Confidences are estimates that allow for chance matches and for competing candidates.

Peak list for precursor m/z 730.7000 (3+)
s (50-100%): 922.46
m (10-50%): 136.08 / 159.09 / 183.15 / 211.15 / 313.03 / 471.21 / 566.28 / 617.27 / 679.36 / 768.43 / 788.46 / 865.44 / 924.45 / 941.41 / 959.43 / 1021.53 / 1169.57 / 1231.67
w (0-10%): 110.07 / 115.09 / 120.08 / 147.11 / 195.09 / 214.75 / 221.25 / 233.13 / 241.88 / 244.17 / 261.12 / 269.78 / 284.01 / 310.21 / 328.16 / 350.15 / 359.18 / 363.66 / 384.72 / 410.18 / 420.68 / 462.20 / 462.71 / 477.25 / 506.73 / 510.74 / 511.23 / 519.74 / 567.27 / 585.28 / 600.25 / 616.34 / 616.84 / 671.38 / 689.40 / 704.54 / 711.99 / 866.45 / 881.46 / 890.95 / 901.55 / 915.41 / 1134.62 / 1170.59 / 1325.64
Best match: QTHYSPGSTPLVGWLRPYM, 0.99
Mods: none; Chemical formula: C101H148N26O27S; Share of listed intensity explained: 70%; Cleavages seen: 9 of 18; Protein: Snurportin-1 (SNUPN, O95149); Residues: 263-281; Organism: Homo sapiens; Stretches of unproven order: Q1-S5, P6-T9, P17-M19
Ion assignments: y3+ 410.18, y4+ 566.28, y5+ 679.36, y6+ 865.44, y7+ 922.46, y8+ 1021.53, y9+ 1134.62, y10+ 1231.67, y10++ 616.34, b5+ 617.27, b9+ 959.43, b11+ 1169.57, b11++ 585.28, b13+ 1325.64, b16++ 890.95, b3-NH3+ 350.15, b5-NH3+ 600.25, b8-H2O++ 420.68, b9-H2O+ 941.41, b9-H2O++ 471.21, b10-H2O++ 519.74, int PL-CO 183.15, int PL 211.15, int PY-CO 233.13, int PY 261.12, int PLV 310.21, imm(H) 110.07, imm(Y) 136.08, imm(W) 159.09, y10++ iso1 616.84

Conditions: The sample was sourced from Homo sapiens. MS2 fragmentation method: HCD.